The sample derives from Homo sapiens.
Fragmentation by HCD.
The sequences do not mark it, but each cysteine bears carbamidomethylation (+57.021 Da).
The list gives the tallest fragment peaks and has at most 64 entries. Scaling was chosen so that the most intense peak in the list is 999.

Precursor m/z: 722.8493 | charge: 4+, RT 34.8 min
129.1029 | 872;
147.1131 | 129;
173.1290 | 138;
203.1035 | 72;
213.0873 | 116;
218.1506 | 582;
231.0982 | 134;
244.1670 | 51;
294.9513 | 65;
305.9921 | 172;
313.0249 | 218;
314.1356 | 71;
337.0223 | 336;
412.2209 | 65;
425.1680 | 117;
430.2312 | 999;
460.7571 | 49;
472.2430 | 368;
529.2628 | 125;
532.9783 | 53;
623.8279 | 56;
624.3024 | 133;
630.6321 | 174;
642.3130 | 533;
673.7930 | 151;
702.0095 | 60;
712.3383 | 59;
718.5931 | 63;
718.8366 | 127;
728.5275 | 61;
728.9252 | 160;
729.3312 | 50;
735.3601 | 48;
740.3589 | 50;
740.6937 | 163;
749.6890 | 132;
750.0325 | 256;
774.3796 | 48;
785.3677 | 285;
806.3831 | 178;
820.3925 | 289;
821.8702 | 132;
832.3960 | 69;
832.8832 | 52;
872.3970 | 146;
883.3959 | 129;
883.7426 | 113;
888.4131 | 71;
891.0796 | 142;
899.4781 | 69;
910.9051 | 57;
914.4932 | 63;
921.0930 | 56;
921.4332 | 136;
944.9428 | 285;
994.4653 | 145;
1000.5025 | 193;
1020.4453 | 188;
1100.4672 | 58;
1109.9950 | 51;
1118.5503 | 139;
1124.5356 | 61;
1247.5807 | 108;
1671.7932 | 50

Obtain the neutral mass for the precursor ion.
Multiplying (m/z − 1.00728) by 4 gives a neutral mass of 2887.368 Da.

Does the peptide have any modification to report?
Negative.

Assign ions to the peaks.
  147.1131 y1+
  218.1506 y2+
  430.2312 y4+
  642.3130 y6+
  1118.5503 y10+
  623.8279 y11++
  774.3796 y13++
  944.9428 y16++
  702.0095 y18+++
  740.3589 y19+++
  806.3831 y21+++
  472.2430 b4+
  785.3677 b7+
  872.3970 b8+
  1000.5025 b9+
  821.8702 b14++
  749.6890 b19+++
  820.3925 b21+++
  891.0796 b23+++
  129.1029 y1-H2O+
  412.2209 y4-H2O+
  624.3024 y6-H2O+
  718.5931 p-NH3++++
  213.0873 internal DP
  314.1356 internal DPT
  425.1680 internal PDPD
  529.2628 internal PTDSK

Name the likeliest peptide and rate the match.
KIDDPTDSKPEDWDKPEHIPDPDAK - almost certain

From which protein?
Calreticulin (CALR, P27797), residues 224 to 248.

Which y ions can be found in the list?
y1, y2, y4, y6, y10, y11, y13, y16, y18, y19 and y21.

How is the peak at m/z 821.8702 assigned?
The ion b14++ accounts for m/z 821.8702: the first 14 residues (KIDDPTDSKPEDWD), charge 2+.